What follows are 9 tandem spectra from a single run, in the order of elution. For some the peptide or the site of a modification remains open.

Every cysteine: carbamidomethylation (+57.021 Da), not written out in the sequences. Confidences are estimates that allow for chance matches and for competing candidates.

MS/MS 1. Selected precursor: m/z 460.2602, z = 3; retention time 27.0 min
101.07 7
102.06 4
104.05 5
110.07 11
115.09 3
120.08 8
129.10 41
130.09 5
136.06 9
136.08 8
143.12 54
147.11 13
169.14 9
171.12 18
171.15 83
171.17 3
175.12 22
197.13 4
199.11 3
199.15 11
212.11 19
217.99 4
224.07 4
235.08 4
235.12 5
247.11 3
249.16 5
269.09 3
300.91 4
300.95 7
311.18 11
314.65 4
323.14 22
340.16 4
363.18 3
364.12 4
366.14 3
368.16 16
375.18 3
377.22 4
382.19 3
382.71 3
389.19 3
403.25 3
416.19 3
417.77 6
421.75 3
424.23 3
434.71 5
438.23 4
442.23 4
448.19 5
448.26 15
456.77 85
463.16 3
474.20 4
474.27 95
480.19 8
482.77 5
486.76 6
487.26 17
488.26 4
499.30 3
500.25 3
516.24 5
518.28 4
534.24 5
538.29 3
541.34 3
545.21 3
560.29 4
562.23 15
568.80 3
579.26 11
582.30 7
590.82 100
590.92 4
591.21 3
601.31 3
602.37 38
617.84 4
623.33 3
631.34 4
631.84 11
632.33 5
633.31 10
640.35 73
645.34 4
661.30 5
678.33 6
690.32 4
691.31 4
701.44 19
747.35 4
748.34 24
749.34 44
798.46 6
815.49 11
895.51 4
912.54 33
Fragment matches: 171.12 is int PT-CO; 171.15 is a2; 175.12 is y1; 199.11 is int PT; 199.15 is b2; 212.11 is int NP; 269.09 is int N(-17.03)GN; 311.18 is int PNV; 366.14 is int N(-17.03)GNP; 368.16 is int VN(-17.03)GN; 377.22 is y3; 448.26 is y8-NH3^2+; 456.77 is y8^2+; 474.27 is y4; 582.30 is y11-NH3^2+; 590.82 is y11^2+; 602.37 is y5; 631.84 is y12-NH3^2+; 640.35 is y12^2+; 661.30 is b7-NH3; 678.33 is b7; 701.44 is y6; 798.46 is y7-NH3; 815.49 is y7; 895.51 is y8-NH3; 912.54 is y8
ID: VVN(-17.03)GNPNVKPTTR
Posterior probability: 0.40
Next best: VVNGN(-17.03)PNVKPTTR [0.35]
Positional isomers that this scan does not fully resolve.

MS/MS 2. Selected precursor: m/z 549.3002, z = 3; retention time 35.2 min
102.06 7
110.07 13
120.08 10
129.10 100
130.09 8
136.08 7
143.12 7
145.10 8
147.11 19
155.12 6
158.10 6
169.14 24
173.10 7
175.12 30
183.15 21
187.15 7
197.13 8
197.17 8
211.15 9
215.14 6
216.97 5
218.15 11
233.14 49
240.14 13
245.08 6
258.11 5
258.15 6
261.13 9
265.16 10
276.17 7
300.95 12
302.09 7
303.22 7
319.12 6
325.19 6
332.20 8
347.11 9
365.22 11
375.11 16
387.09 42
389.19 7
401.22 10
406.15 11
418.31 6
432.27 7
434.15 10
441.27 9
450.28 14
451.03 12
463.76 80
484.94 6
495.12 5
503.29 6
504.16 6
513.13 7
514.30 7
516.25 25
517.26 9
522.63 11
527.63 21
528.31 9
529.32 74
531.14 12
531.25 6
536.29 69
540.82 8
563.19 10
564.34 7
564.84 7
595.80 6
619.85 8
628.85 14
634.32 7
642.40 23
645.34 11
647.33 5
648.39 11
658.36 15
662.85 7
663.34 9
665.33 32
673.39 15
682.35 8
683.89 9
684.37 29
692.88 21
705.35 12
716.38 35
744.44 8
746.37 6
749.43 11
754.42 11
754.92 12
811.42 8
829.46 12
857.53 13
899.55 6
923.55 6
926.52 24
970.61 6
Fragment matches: 102.06 is immonium E; 129.10 is y1-H2O; 130.09 is y1-NH3; 147.11 is y1; 197.13 is b2-CH4SO; 233.14 is a2; 261.13 is b2; 265.16 is y4^2+; 303.22 is y2; 325.19 is b3-CH4SO; 389.19 is b3; 432.27 is y3; 441.27 is y7-H2O^2+; 450.28 is y7^2+; 527.63 is precursor-CH4SO^3+; 529.32 is y4; 619.85 is y10-H2O^2+; 628.85 is y10^2+; 642.40 is y5; 682.35 is b6-CH4SO; 684.37 is y11-NH3^2+; 692.88 is y11^2+; 749.43 is y12^2+
ID: M(+15.99)LQELDEKLPERK picked at isotope +1
Posterior probability: 0.99
Molecular formula: C70H121N19O24S | Theoretical neutral mass: 1643.8553 Da | Protein: GNAT family N-acetyltransferase (RAK27_17445, A0AAW9JXU0)

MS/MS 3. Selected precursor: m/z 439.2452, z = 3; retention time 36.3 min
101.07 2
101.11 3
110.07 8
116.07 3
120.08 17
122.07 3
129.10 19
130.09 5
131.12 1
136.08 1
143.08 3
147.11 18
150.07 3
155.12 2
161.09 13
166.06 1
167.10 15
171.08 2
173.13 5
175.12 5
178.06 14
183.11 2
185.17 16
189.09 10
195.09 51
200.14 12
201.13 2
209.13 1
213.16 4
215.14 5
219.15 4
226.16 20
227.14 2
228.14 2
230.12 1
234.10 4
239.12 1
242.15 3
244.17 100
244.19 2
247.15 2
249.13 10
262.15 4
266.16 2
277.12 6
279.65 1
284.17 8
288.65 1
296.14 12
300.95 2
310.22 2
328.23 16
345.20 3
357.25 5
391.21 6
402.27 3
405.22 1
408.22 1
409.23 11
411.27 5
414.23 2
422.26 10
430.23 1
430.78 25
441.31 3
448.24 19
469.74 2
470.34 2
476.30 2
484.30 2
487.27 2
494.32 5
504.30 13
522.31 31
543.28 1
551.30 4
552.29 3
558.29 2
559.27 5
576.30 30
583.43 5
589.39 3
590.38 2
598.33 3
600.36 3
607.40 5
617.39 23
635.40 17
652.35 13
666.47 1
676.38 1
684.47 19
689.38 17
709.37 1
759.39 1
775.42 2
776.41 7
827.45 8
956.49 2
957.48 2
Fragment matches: 101.07 is immonium Q; 101.11 is immonium K; 110.07 is immonium H; 120.08 is immonium F; 129.10 is y1-H2O; 130.09 is y1-NH3; 147.11 is y1; 185.17 is a2; 213.16 is b2; 266.16 is y2-H2O; 284.17 is y2; 405.22 is y7-H2O^2+; 414.23 is y7^2+; 469.74 is y8-H2O^2+; 484.30 is y4; 543.28 is y9-H2O^2+; 552.29 is y9^2+; 576.30 is b10-H2O^2+; 598.33 is y5; 709.37 is y6-NH3; 827.45 is y7; 956.49 is y8
ID: IVFETQNSIHK
Posterior probability: 0.90
Molecular formula: C59H94N16O18 | Theoretical neutral mass: 1314.6932 Da | Protein: Nucleoside deaminase (RAK27_11455, A0AAW9JUK0)

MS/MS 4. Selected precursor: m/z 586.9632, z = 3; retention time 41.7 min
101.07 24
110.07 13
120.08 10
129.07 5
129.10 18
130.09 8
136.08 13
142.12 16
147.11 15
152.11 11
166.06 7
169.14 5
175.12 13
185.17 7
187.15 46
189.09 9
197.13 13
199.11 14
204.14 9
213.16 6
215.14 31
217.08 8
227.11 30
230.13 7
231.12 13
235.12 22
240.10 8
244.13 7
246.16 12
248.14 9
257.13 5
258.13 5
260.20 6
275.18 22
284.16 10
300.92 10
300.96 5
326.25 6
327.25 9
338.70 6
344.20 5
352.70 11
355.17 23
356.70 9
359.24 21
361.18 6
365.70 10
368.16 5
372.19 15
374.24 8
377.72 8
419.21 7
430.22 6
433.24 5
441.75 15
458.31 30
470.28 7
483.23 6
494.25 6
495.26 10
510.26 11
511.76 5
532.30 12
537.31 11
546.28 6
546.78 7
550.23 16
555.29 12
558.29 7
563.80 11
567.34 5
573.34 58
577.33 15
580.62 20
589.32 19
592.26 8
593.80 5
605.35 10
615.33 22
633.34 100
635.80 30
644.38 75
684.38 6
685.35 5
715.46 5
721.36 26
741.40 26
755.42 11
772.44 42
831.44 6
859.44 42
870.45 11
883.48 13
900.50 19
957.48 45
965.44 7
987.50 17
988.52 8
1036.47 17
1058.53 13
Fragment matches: 101.07 is a1; 110.07 is immonium H; 120.08 is immonium F; 129.10 is y1-H2O; 130.09 is y1-NH3; 136.08 is immonium Y; 147.11 is y1; 248.14 is a2; 258.13 is b2-H2O; 275.18 is y2; 352.70 is b6-H2O^2+; 361.18 is y6^2+; 372.19 is b3-NH3; 470.28 is b4-H2O; 495.26 is y4; 510.26 is b9-H2O^2+; 567.34 is b5-H2O; 580.62 is precursor-H2O^3+; 635.80 is y11^2+; 721.36 is y6; 965.44 is y8; 1036.47 is y9
ID: QFLVPHAEDPEGYQK picked at isotope +1
Posterior probability: 0.99
Molecular formula: C80H116N20O25 | Theoretical neutral mass: 1756.8420 Da | Protein: Ethanolamine ammonia-lyase small subunit (eutC, A0AAW9JZT4)

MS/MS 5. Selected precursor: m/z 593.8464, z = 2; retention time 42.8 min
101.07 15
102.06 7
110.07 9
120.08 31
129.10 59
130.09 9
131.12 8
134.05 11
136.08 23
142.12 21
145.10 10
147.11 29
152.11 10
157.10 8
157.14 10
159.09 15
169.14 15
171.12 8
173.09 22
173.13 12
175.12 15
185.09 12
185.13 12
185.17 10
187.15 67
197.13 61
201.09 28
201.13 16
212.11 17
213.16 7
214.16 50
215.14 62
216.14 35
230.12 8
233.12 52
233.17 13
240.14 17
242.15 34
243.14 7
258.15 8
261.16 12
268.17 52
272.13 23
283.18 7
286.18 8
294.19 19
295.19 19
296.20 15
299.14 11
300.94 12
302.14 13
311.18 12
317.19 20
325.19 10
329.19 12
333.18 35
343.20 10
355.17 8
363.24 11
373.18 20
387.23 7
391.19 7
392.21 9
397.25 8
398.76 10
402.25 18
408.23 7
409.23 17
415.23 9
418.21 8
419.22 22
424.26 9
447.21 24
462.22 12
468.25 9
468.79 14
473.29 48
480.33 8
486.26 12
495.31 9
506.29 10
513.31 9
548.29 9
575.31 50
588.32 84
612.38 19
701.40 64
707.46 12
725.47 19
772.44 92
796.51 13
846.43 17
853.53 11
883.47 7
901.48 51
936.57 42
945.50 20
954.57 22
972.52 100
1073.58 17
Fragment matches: 134.05 is y1; 216.14 is b2; 233.12 is y2; 317.19 is b3; 363.24 is b7^2+; 373.18 is y4-H2O; 391.19 is y4; 398.76 is b8^2+; 462.22 is y5; 468.79 is b10-H2O^2+; 513.31 is b5; 575.31 is y6; 612.38 is b6; 707.46 is b7-H2O; 725.47 is b7; 796.51 is b8; 853.53 is b9; 936.57 is b10-H2O; 954.57 is b10
ID: SKTPVVLAGTVD
Posterior probability: 0.99
Molecular formula: C52H91N13O18 | Theoretical neutral mass: 1185.6605 Da

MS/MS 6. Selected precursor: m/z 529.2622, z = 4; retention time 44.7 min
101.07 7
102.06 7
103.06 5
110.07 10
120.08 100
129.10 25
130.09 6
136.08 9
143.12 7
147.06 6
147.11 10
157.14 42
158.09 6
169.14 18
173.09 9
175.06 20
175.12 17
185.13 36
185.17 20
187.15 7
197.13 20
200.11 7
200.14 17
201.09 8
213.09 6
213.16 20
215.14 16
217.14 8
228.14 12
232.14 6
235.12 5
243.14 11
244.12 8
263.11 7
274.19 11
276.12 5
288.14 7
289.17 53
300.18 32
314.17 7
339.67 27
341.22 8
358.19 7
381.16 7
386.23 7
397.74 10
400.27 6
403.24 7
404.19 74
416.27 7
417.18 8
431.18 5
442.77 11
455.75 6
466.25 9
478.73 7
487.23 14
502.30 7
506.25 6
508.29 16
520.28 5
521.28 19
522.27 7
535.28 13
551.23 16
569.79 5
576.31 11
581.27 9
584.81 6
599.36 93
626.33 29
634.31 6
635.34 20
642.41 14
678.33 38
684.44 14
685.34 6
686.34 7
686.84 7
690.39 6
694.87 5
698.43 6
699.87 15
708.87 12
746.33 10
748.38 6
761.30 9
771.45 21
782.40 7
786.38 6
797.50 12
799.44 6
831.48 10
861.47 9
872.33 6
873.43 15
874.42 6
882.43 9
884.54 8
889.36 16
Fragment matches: 102.06 is immonium E; 110.07 is immonium H; 120.08 is immonium F; 136.08 is immonium Y; 157.14 is a2; 158.09 is y1-NH3; 175.12 is y1; 185.13 is b2; 232.14 is y2; 244.12 is y5-CH4SO^2+; 276.12 is y5^2+; 289.17 is y3; 314.17 is b3; 404.19 is y4; 431.18 is int AETE; 487.23 is y5-CH4SO; 535.28 is b9^2+; 551.23 is y5; 584.81 is b10^2+; 626.33 is b11-H2O^2+; 635.34 is b11^2+; 699.87 is b12-H2O^2+; 708.87 is b12^2+; 782.40 is b13^2+; 882.43 is y8-CH4SO
ID: IAETEKYPHVTFFM(+15.99)N(+0.98)GGR
Posterior probability: 0.99
Molecular formula: C95H140N24O29S | Theoretical neutral mass: 2112.9939 Da

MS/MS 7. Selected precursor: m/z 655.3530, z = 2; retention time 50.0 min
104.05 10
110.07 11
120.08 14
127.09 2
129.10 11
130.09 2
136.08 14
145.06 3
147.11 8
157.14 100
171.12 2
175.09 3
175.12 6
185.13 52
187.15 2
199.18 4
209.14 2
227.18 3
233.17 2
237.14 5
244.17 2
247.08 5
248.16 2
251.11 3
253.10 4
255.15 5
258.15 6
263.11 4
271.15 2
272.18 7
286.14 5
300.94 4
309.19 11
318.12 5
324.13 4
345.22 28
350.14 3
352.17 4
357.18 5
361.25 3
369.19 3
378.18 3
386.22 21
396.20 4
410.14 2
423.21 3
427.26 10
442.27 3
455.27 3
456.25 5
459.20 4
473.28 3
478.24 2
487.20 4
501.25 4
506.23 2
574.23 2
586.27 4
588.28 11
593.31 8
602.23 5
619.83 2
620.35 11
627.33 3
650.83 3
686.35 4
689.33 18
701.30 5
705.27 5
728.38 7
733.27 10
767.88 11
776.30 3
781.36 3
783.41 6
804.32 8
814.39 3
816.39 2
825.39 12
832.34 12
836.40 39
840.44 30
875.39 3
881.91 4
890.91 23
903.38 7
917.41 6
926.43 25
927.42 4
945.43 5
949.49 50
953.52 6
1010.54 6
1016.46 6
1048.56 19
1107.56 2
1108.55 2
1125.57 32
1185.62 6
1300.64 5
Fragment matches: 120.08 is immonium F; 129.10 is y1-H2O; 130.09 is y1-NH3; 136.08 is immonium Y; 147.11 is y1; 157.14 is a2; 185.13 is b2; 248.16 is y2; 286.14 is int LN(+0.98)G; 345.22 is y3; 357.18 is b4; 455.27 is y4-H2O; 456.25 is y4-NH3; 473.28 is y4; 619.83 is y11^2+; 620.35 is y5; 783.41 is y6; 840.44 is y7; 953.52 is y8; 1010.54 is y9; 1107.56 is y10-H2O; 1108.55 is y10-NH3; 1125.57 is y10
ID: ALN(+0.98)GLGYFQPTK
Posterior probability: 0.99
Molecular formula: C61H92N14O18 | Theoretical neutral mass: 1308.6714 Da | Protein: ATP-dependent RNA helicase DbpA (dbpA, A0AAW9K190)

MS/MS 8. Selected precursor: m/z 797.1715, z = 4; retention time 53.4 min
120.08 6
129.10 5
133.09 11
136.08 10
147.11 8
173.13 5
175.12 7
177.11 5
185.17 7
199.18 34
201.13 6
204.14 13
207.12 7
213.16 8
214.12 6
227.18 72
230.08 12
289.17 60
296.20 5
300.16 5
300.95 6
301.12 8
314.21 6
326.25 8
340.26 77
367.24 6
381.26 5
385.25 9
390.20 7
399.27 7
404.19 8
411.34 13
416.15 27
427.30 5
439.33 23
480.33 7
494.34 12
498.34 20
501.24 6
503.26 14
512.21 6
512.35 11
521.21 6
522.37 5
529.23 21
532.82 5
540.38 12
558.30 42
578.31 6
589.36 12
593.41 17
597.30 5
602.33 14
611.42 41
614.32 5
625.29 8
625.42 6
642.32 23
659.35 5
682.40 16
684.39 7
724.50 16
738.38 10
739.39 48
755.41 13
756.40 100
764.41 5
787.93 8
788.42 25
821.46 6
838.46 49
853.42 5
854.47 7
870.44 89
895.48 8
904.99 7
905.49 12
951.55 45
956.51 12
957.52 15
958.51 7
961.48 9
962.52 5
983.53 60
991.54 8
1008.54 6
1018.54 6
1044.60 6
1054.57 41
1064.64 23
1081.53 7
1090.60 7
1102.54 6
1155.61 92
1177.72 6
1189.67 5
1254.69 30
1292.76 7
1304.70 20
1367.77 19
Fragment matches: no ion series assigned
ID: none found

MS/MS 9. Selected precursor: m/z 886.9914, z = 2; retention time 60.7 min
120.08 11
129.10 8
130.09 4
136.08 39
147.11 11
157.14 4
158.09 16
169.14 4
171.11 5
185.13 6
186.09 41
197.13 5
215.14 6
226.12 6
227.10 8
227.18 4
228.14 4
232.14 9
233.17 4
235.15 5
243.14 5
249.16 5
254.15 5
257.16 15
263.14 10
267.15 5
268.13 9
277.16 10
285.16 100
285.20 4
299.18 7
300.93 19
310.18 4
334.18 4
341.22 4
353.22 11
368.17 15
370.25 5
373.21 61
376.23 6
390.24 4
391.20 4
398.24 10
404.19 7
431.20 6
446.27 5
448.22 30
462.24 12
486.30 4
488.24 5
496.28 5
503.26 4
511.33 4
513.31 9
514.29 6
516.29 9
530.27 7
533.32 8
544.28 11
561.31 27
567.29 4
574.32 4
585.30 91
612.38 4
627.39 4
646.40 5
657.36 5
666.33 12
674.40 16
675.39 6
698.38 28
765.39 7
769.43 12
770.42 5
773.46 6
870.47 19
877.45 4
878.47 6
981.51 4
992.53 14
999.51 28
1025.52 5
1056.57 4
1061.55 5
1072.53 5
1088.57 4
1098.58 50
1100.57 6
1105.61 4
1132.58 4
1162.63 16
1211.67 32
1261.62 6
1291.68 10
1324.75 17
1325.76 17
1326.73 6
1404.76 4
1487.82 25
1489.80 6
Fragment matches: 129.10 is y1-H2O; 130.09 is y1-NH3; 136.08 is immonium Y; 147.11 is y1; 157.14 is int AL-CO; 158.09 is a2; 171.11 is int AV; 185.13 is int AL; 186.09 is b2; 227.10 is int PE; 227.18 is int LI; 235.15 is int VY-CO; 249.16 is int YL-CO; 257.16 is a3; 263.14 is int VY; 267.15 is b3-H2O; 268.13 is b3-NH3; 277.16 is int YL; 285.16 is b3; 334.18 is int AVY; 373.21 is y3; 376.23 is int VYL; 390.24 is int YLI; 431.20 is b4-NH3; 448.22 is b4; 488.24 is y4; 533.32 is a5; 544.28 is b5-NH3; 561.31 is b5; 567.29 is y5-H2O; 585.30 is y5; 646.40 is a6; 657.36 is b6-NH3; 674.40 is b6; 698.38 is y6; 769.43 is y7; 870.47 is y8; 981.51 is y9-H2O; 999.51 is y9; 1098.58 is y10; 1211.67 is y11; 1324.75 is y12; 1325.76 is y12 isotope; 1487.82 is y13
ID: NAVYLIVETALPDPEK picked at isotope +1
Posterior probability: 0.99
Molecular formula: C81H130N18O26 | Theoretical neutral mass: 1770.9404 Da | Protein: Peptidase (CNY62_04245, A0A1D2LLM6)

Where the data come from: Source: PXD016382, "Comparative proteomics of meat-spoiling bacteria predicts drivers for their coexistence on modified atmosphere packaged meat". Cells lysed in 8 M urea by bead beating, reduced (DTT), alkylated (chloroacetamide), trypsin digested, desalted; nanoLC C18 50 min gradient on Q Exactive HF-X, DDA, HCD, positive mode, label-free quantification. Sample conditions: material: bacterial cells; medium: meat simulation medium; time: exponential growth phase. The proteins were cleaved with trypsin. Fragmentation by HCD; spectra measured on Q Exactive HF-X.